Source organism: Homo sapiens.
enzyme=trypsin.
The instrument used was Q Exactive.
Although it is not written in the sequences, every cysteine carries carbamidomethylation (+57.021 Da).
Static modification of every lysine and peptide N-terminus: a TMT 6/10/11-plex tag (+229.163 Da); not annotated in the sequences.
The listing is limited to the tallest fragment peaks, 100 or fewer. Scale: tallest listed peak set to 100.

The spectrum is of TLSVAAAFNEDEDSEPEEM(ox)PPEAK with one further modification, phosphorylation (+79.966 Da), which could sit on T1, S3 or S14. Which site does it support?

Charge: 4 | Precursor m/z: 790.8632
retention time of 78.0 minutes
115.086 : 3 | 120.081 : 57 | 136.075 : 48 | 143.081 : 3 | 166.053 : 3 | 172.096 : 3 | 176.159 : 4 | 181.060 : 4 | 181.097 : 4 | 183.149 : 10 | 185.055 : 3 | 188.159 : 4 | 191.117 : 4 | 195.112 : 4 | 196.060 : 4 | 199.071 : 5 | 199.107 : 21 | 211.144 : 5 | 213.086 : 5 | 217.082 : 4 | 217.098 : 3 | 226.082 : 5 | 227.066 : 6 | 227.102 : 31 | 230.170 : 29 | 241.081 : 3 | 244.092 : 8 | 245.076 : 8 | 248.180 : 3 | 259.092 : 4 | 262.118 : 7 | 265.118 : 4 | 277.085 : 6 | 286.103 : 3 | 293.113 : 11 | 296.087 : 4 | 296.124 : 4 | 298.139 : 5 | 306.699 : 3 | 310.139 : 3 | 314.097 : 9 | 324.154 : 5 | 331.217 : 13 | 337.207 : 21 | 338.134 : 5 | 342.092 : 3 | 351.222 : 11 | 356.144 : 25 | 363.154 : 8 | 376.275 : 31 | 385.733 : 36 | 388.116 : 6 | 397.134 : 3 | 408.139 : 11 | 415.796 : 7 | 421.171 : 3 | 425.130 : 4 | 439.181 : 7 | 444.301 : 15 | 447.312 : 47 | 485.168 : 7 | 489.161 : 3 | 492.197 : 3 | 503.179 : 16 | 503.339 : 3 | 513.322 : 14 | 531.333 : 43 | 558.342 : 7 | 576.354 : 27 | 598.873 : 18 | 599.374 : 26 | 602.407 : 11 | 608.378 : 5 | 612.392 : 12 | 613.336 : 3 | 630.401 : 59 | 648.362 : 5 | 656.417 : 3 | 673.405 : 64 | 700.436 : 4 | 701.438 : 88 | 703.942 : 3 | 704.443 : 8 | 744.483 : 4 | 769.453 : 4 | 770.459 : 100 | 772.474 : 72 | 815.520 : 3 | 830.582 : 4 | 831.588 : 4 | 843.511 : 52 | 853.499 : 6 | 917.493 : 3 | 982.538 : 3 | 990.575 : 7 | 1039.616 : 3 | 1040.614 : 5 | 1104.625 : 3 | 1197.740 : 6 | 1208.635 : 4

The modification is placed on S14, which gives TLSVAAAFNEDEDS(ph)EPEEM(ox)PPEAK. The observation of b4 at 630.401, b5 at 701.438 and b6 at 772.474 is consistent with S14 and inconsistent with S3. With the modification on S14 there is a fit to b4 at 630.401, b5 at 701.438 and b6 at 772.474; with it on T1 there is not.

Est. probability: 99%
Peak labels: 115.086 [int. AA-CO], 120.081 [Imm-F], 143.081 [int. AA], 195.112 [int. PP], 199.107 [int. EP-CO], 217.082 [int. ED-CO], 226.082 [int. NE-H2O], 227.066 [int. ED-H2O], 227.102 [int. EP], 230.170 [intact tag], 241.081 [int. EE-H2O], 244.092 [int. NE], 245.076 [int. ED], 259.092 [int. EE], 262.118 [int. FN], 277.085 [int. EM(ox)], 298.139 [int. PEA], 324.154 [int. PPE], 331.217 [b1], 337.207 [y4 2+], 338.134 [int. EPE-H2O], 356.144 [int. EPE], 376.275 [y1], 385.733 [y5 2+], 444.301 [b2], 447.312 [y2], 503.179 [int. PEEM(ox)], 503.339 [a3], 513.322 [b3-H2O], 531.333 [b3], 558.342 [y3-H2O], 576.354 [y3], 602.407 [a4], 612.392 [b4-H2O], 630.401 [b4], 673.405 [y4], 701.438 [b5], 744.483 [a6], 770.459 [y5], 772.474 [b6], 815.520 [a7], 843.511 [b7], 853.499 [y6-CH4SO], 917.493 [y6], 982.538 [y7-CH4SO], 990.575 [b8], 1104.625 [b9], 1208.635 [y9-CH4SO]